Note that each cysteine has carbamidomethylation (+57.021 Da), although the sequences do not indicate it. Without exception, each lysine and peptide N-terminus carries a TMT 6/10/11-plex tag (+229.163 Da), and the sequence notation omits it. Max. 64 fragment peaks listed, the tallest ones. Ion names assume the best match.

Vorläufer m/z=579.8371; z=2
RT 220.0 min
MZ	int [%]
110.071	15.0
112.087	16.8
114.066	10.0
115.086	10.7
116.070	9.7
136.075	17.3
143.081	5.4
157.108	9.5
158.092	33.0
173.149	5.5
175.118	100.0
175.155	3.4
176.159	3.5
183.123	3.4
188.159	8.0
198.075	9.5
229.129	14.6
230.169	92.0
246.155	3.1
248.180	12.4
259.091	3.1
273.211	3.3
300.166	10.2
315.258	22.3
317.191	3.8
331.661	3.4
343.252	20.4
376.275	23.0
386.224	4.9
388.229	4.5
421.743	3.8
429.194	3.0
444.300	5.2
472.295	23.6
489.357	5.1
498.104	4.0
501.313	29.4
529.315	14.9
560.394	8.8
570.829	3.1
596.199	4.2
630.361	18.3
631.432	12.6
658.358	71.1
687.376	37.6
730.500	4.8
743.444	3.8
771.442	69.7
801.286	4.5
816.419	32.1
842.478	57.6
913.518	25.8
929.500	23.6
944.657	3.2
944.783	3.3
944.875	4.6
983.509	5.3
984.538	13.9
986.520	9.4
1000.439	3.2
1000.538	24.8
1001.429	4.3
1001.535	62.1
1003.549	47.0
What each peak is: {"175.118": "y1", "230.169": "tag ion", "658.358": "b4", "771.442": "b5", "842.478": "b6", "687.376": "y7", "158.092": "y1-NH3", "816.419": "y8", "501.313": "y5", "913.518": "b7", "472.295": "b2", "315.258": "a1", "343.252": "b1", "630.361": "a4", "112.087": "immonium R-NH3", "529.315": "b3", "229.129": "y2-NH3", "115.086": "int. AA-CO", "300.166": "y3-NH3", "157.108": "y1-H2O", "143.081": "int. AA", "444.300": "a2", "388.229": "y4", "743.444": "a5", "317.191": "y3", "246.155": "y2", "570.829": "p-H2O^2+", "429.194": "int. EGEL"}
Rank 1: LEGELAAAR
Assignment confidence: 0.99
Monoisotopic mass: 1157.6607 Da
Error: -0.9 ppm
Cleavages seen: 8 of 8
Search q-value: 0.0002
Neutral mass: 1157.660 Da
Stretches of unproven order: none

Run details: The sample derives from Chlamydomonas reinhardtii. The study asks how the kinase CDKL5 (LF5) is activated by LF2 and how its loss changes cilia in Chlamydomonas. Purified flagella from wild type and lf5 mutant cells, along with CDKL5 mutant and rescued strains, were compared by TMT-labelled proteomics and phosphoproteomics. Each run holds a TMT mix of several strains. Flagella proteins separated by SDS-PAGE, in-gel trypsin digestion, TMT 6-plex labelling, high-pH reversed-phase fractionation (8 fractions) or Fe-NTA phosphopeptide enrichment; nanoLC C18 on Q Exactive Plus or Orbitrap Fusion. Protease for the digest: trypsin. Fragmentation | HCD.